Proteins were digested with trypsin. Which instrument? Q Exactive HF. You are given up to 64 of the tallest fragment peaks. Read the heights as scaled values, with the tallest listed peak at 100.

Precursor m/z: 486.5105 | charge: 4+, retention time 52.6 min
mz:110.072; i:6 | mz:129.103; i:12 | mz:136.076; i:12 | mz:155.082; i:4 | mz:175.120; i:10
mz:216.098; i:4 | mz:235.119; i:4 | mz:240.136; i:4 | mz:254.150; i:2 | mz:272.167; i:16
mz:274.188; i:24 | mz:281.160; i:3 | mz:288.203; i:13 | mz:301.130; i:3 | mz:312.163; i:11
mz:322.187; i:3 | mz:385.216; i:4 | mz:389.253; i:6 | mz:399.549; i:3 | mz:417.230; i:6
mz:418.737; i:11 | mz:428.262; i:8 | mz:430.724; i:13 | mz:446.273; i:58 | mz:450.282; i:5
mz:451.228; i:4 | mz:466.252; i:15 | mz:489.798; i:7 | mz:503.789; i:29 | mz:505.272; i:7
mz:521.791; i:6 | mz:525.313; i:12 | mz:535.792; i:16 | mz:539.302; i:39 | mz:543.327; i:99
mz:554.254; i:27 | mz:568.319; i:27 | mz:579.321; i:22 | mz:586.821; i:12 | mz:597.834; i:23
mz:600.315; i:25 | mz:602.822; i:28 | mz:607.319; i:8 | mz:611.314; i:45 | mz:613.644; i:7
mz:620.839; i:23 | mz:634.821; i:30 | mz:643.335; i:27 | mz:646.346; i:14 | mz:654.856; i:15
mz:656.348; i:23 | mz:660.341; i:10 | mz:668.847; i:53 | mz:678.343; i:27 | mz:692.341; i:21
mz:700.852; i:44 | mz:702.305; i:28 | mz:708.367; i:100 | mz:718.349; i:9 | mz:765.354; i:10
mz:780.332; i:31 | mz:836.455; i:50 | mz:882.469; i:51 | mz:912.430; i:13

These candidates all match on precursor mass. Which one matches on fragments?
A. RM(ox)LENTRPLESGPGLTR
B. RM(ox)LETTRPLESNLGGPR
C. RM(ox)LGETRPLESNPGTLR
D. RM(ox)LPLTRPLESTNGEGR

C
Matched b and y ions per candidate: 7 for A, 3 for B, 11 for C and 2 for D.

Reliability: high, 99%
Annotation:
175.120 → y1+
272.167 → y5++
288.203 → y2+
389.253 → y3+
417.230 → b3+
428.262 → y4-H2O+
430.724 → b7++
446.273 → y4+
525.313 → y5-H2O+
535.792 → b9++
543.327 → y5+
600.315 → b10++
634.821 → b11-H2O++
692.341 → b12-NH3++
700.852 → b12++